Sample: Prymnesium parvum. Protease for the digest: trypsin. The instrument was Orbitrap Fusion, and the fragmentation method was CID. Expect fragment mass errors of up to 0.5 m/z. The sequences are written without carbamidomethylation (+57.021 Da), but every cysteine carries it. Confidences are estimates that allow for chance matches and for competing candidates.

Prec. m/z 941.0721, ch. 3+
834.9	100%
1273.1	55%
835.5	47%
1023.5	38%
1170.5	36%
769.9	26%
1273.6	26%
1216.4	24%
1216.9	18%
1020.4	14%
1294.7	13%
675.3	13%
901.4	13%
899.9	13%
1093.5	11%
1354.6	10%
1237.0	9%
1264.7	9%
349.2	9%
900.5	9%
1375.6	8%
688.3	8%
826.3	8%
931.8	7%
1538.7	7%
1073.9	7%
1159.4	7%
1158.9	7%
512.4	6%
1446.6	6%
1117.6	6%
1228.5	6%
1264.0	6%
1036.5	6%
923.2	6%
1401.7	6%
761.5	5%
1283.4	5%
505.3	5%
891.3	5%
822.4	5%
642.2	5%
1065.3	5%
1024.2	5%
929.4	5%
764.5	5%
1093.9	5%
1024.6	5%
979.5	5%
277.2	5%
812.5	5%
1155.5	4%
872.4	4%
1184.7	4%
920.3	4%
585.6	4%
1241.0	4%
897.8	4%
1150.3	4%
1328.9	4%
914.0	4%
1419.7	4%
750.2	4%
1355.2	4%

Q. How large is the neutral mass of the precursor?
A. With 1.00728 as the proton mass, (m/z − 1.00728) × 3 = 2820.194 Da.

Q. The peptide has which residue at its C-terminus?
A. Lysine, i.e. K.

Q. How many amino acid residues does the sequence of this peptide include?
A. It contains 22 residues.

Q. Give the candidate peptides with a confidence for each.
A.
#1 IYIDMNNRPEEYLM(ox)SNM(ox)YYDSK: very strong, 99%

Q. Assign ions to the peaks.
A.
y20²⁺	1273.1
y8	1023.5
y9	1170.5
b12²⁺	769.9
y19²⁺	1216.4
b8	1020.4
b20²⁺	1294.7
y5	675.3
y14²⁺	901.4
b14²⁺	899.9
y17²⁺	1093.5
y21²⁺	1354.6
b19²⁺	1237.0
y3	349.2
b11	1375.6
b11²⁺	688.3
b12	1538.7
b17²⁺	1073.9
y18²⁺	1158.9
y11	1446.6
b9	1117.6
y16²⁺	1036.5
y10	1283.4
b4	505.3
y6	822.4
y15²⁺	979.5
b2	277.2
b18²⁺	1155.5
b6	750.2

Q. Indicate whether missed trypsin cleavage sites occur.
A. No, none.

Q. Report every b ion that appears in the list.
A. b2, b4, b6, b8, b9, b11, b12, b14, b17, b18, b19 and b20.